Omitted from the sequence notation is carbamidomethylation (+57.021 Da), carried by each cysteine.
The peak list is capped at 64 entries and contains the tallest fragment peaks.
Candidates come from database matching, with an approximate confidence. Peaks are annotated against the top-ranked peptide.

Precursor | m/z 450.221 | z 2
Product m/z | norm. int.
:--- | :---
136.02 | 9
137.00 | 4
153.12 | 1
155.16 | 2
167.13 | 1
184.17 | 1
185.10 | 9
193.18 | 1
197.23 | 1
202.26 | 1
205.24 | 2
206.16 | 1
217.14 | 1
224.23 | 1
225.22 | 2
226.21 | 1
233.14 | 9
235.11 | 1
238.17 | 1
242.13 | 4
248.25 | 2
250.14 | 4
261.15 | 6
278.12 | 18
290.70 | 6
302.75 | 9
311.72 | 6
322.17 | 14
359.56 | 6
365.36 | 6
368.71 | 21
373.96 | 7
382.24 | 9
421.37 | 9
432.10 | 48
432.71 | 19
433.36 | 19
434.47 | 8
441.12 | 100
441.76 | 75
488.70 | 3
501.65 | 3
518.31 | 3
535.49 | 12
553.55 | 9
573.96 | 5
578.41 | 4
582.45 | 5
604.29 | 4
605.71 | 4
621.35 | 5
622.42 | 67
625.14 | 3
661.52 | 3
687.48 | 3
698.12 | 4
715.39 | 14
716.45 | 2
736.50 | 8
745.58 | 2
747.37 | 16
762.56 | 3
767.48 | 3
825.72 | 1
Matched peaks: 185.10 y_1 | 250.14 a_2 | 261.15 b_2-NH3 | 278.12 b_2 | 302.75 y_5-H2O++ | 311.72 y_5++ | 322.17 y_2 | 365.36 b_3 | 368.71 y_6++ | 421.37 y_3 | 441.12 prec-H2O++ | 518.31 y_4-NH3 | 535.49 y_4 | 578.41 b_5 | 604.29 y_5-H2O | 622.42 y_5 | 687.48 a_6 | 715.39 b_6 | 716.45 b_6 isotope | 736.50 y_6
Ranked matches:
1. YNSNVHR[Label:13C(6)15N(4)] - 99%
Molecular formula: C31[13C]6H56N10[15N]4O12 | Calculated mass: 898.4285 Da | Share of listed intensity explained: 50% | Backbone bonds with an ion: 6 of 6 | Precursor neutral mass: 898.427 Da

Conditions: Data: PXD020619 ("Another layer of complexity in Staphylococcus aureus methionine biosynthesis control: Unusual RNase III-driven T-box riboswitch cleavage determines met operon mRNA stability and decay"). The analysed material came from Staphylococcus aureus subsp. aureus str. Newman. Sample conditions: strain: Newman; material: cells; medium: chemically defined medium without methionine; treatment: methionine addition after methionine deprivation; dose: 10 mM methionine. Digestion of the proteins employed trypsin. Fragments were measured at unit resolution, so match them within 0.5 m/z.